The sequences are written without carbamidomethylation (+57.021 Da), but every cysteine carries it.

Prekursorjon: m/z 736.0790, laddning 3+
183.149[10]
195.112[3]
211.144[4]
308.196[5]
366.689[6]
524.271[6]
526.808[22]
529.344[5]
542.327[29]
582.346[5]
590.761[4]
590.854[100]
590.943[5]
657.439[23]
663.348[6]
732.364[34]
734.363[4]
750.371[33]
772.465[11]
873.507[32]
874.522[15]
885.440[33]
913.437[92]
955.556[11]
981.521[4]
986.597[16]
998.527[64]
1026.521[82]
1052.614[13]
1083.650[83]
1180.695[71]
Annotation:
657.439: y5
772.465: y6
873.507: y7
986.597: y8
1083.650: y9
542.327: y9^2
1180.695: y10
590.854: y10^2
663.348: b5
750.371: b6
913.437: b7
1026.521: b8
582.346: y10-NH3^2
732.364: b6-H2O
366.689: b6-H2O^2
885.440: a7
998.527: a8
183.149: internal LP-CO
195.112: internal PP
211.144: internal LP
308.196: internal LPP
524.271: internal PPLTD
Possible sequences:
* RYETLSYLPPLTDLQIRK (99%)
Explained intensity: 90%
Bond coverage: 9 of 17
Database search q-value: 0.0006
Precursor neutral mass: 2205.215 Da
Order not fixed by the main ion series: R1-L5, L14-K18

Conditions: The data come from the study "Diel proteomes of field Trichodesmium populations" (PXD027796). Recorded for this sample: organism: Trichodesmium; material: colonies of mixed morphology; setting: open ocean surface, subtropical Atlantic; extract: SDS protein extract, tryptic digest. Peptides were generated by digestion with trypsin. Acquired on Q Exactive HF.